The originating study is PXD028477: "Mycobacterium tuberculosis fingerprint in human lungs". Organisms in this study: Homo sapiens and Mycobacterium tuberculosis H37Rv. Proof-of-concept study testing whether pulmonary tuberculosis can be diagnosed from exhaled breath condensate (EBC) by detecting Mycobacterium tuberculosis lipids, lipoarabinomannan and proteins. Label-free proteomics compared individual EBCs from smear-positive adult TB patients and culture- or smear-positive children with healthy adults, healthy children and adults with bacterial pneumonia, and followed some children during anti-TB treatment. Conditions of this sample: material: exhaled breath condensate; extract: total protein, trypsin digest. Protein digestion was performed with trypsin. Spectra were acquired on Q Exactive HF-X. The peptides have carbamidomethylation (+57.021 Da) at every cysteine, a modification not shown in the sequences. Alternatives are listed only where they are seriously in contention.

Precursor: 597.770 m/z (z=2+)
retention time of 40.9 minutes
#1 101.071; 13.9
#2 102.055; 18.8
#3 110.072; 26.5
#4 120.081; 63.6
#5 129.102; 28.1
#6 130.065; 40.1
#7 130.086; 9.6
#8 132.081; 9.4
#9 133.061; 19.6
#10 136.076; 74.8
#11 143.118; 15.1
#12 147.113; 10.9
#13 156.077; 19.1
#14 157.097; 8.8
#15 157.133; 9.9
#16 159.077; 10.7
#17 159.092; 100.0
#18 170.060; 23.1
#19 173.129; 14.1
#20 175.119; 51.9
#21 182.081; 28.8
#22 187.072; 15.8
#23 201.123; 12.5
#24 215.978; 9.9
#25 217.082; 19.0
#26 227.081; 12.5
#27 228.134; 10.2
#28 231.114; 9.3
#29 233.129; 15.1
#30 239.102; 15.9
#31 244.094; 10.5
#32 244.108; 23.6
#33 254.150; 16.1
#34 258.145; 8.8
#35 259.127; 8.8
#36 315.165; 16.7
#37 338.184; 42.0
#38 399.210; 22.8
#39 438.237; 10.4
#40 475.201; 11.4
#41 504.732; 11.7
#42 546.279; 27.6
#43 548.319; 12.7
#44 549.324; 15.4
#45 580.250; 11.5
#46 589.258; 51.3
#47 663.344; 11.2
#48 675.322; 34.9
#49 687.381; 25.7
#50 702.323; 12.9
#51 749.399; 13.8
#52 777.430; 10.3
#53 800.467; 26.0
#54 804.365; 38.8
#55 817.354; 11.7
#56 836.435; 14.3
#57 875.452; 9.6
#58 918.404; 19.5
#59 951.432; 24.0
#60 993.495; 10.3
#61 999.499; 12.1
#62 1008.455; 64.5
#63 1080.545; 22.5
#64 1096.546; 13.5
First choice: WGFEEFSHR 0.99
Mods: none | Molecular formula: C56H71N15O15 | Intensity explained: 40% | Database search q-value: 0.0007 | Species: Mycobacterium tuberculosis | Precursor neutral mass: 1193.525 Da | Order taken from the database: S7-H8
Peak labels:
#1 101.071; 13.9 [?]
#2 102.055; 18.8 [immonium E]
#3 110.072; 26.5 [immonium H]
#4 120.081; 63.6 [immonium F]
#5 129.102; 28.1 [?]
#6 130.065; 40.1 [?]
#7 130.086; 9.6 [?]
#8 132.081; 9.4 [?]
#9 133.061; 19.6 [?]
#10 136.076; 74.8 [?]
#11 143.118; 15.1 [?]
#12 147.113; 10.9 [?]
#13 156.077; 19.1 [?]
#14 157.097; 8.8 [?]
#15 157.133; 9.9 [?]
#16 159.077; 10.7 [?]
#17 159.092; 100.0 [immonium W]
#18 170.060; 23.1 [?]
#19 173.129; 14.1 [?]
#20 175.119; 51.9 [y1]
#21 182.081; 28.8 [?]
#22 187.072; 15.8 [?]
#23 201.123; 12.5 [?]
#24 215.978; 9.9 [?]
#25 217.082; 19.0 [?]
#26 227.081; 12.5 [?]
#27 228.134; 10.2 [?]
#28 231.114; 9.3 [?]
#29 233.129; 15.1 [?]
#30 239.102; 15.9 [?]
#31 244.094; 10.5 [?]
#32 244.108; 23.6 [b2]
#33 254.150; 16.1 [?]
#34 258.145; 8.8 [?]
#35 259.127; 8.8 [?]
#36 315.165; 16.7 [?]
#37 338.184; 42.0 [?]
#38 399.210; 22.8 [y3]
#39 438.237; 10.4 [?]
#40 475.201; 11.4 [?]
#41 504.732; 11.7 [y8^2]
#42 546.279; 27.6 [y4]
#43 548.319; 12.7 [?]
#44 549.324; 15.4 [?]
#45 580.250; 11.5 [?]
#46 589.258; 51.3 [precursor-17^2]
#47 663.344; 11.2 [?]
#48 675.322; 34.9 [y5]
#49 687.381; 25.7 [?]
#50 702.323; 12.9 [?]
#51 749.399; 13.8 [?]
#52 777.430; 10.3 [?]
#53 800.467; 26.0 [?]
#54 804.365; 38.8 [y6]
#55 817.354; 11.7 [?]
#56 836.435; 14.3 [?]
#57 875.452; 9.6 [?]
#58 918.404; 19.5 [?]
#59 951.432; 24.0 [y7]
#60 993.495; 10.3 [?]
#61 999.499; 12.1 [?]
#62 1008.455; 64.5 [y8]
#63 1080.545; 22.5 [?]
#64 1096.546; 13.5 [?]